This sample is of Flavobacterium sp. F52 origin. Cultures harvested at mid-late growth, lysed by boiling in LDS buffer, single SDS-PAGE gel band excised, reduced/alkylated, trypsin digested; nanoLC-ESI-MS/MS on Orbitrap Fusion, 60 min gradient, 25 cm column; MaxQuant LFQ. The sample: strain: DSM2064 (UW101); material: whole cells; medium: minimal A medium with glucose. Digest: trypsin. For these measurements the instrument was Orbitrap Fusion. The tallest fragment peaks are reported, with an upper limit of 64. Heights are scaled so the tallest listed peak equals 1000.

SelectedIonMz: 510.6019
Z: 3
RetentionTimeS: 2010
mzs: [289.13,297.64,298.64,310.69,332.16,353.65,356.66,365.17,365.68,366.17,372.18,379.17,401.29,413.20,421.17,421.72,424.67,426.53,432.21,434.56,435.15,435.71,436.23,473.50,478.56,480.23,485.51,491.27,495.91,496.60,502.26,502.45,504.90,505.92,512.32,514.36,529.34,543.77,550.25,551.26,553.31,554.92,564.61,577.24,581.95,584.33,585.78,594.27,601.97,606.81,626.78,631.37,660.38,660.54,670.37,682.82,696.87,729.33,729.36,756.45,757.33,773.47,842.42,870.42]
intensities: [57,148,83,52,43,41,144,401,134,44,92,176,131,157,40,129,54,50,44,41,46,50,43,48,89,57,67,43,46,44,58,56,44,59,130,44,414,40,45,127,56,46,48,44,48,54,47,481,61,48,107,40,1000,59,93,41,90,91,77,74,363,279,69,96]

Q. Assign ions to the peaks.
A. 401.29 y3+ +LLR, 529.34 y4+ +Q, 660.38 y5+ +M, 773.47 y6+ +L, 480.23 b4+, 594.27 b5+ +N, 297.64 b5++, 757.33 b6+ +Y, 379.17 b6++, 870.42 b7+ +L, 435.71 b7++, 512.32 y4-NH3+, 756.45 y6-NH3+, 577.24 b5-NH3+, 289.13 b5-NH3++, 842.42 a7+

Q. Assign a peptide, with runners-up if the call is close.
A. ARHDNYLMQLLR
Match probability: 99%
Alternative assignments: -

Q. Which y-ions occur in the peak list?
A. y3, y4, y5 and y6.

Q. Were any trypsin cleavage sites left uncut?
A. Yes, 1; the enzyme did not cut after R2.

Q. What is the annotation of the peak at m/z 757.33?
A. That peak, m/z 757.33, is b6+: the first 6 residues (ARHDNY), charge 1+.